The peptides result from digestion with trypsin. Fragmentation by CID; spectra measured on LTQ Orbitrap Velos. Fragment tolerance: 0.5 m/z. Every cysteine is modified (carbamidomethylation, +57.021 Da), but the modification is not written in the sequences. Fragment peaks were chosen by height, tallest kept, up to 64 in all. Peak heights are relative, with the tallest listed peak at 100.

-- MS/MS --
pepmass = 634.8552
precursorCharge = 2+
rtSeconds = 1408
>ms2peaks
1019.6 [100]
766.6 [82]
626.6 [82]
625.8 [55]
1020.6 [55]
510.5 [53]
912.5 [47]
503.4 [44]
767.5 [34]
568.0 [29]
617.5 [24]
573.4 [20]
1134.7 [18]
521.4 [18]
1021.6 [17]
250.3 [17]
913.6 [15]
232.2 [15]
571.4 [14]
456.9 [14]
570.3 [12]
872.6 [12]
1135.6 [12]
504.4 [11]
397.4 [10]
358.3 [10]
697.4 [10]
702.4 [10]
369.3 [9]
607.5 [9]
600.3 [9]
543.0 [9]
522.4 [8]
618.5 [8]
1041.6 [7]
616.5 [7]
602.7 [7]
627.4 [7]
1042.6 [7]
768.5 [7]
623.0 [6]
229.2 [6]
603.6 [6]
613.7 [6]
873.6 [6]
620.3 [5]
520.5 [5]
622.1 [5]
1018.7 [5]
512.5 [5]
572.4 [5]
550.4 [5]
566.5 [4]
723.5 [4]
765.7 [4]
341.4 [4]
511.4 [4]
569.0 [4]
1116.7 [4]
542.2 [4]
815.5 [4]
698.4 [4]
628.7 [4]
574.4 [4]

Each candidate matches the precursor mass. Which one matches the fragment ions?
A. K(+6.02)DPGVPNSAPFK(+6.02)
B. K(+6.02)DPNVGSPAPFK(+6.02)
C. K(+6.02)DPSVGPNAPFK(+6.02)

Answer A: K(+6.02)DPGVPNSAPFK(+6.02). In terms of matched b and y ions, the counts are 11 for A, 9 for B and 8 for C.

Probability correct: 98%
Interpreted peaks:
397.4 y(3)
766.6 y(7)
1019.6 y(10)
510.5 y(10)^2
1134.7 y(11)
568.0 y(11)^2
250.3 b(2)
503.4 b(5)
600.3 b(6)
872.6 b(9)
232.2 b(2)-H2O
697.4 b(7)-NH3
625.8 precursor-H2O^2
504.4 b(5) isotope
698.4 b(7)-NH3 isotope
767.5 y(7) isotope
873.6 b(9) isotope
1020.6 y(10) isotope
1135.6 y(11) isotope